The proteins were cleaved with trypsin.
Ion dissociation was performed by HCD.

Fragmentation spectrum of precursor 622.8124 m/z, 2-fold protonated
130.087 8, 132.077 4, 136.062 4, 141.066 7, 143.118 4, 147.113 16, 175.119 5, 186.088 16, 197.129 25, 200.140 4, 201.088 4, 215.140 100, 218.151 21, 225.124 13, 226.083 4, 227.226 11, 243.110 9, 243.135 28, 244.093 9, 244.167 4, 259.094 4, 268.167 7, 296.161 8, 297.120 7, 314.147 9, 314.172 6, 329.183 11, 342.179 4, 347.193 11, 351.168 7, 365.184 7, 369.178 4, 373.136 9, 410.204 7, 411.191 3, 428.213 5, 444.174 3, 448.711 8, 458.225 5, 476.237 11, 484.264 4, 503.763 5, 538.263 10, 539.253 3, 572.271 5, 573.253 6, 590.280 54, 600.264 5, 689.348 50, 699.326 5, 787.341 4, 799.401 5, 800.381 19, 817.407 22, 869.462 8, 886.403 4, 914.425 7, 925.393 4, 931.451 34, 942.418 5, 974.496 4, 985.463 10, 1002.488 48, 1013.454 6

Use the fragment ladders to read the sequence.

At charge 2+, a precursor m/z of 622.8124 gives a neutral mass of 1243.610 Da.

y-ion ladder, read starting at the C-terminus, from H2O plus a proton (19.018):
y1 147.113: +128.095 = K
y2 218.151: +71.038 = A
y3 347.193: +129.042 = E
y4 476.237: +129.044 = E
y5 590.280: +114.043 = N
y6 689.348: +99.068 = V
y7 817.407: +128.059 = Q
y8 931.451: +114.044 = N
y9 1002.488: +71.037 = A
The last y ion falls 242.13 short of MH+, which corresponds to tentatively E + L/I, or K + N, order unknown

b series, N-terminal end first, starting from the mass of a proton (1.007):
b2 243.135: +242.128 = tentatively E + L/I, or K + N, order unknown
b3 314.172: +71.037 = A
b4 428.213: +114.041 = N

The steps fix <242.128>ANQVNEEAK, where a mass stands for residues that they leave open.

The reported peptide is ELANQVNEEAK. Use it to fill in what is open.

242.128 = EL (calculated 242.127)
Calculated mass 1243.604 Da; observed 1243.610 Da.

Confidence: high
What each peak is: 215.140 is a2; 590.280 is y5; 689.348 is y6; 1002.488 is y9; 931.451 is y8; 243.135 is b2; 817.407 is y7; 218.151 is y2; 800.381 is y7-NH3; 147.113 is y1; 186.088 is int AN; 225.124 is b2-H2O; 476.237 is y4; 347.193 is y3; 329.183 is y3-H2O; 538.263 is b5-H2O; 985.463 is y9-NH3; 373.136 is int NEE; 244.093 is int NE; 243.110 is int NQ; 314.147 is int ANQ; 130.087 is y1-NH3; 296.161 is b3-H2O; 410.204 is b4-H2O; 914.425 is y8-NH3; 573.253 is y5-NH3; 314.172 is b3; 572.271 is y5-H2O; 799.401 is y7-H2O; 458.225 is y4-H2O; 428.213 is b4; 342.179 is int NQV; 226.083 is int NE-H2O; 201.088 is int EA; 259.094 is int EE; 200.140 is y2-H2O; 539.253 is b5-NH3; 444.174 is int NEEA; 411.191 is b4-NH3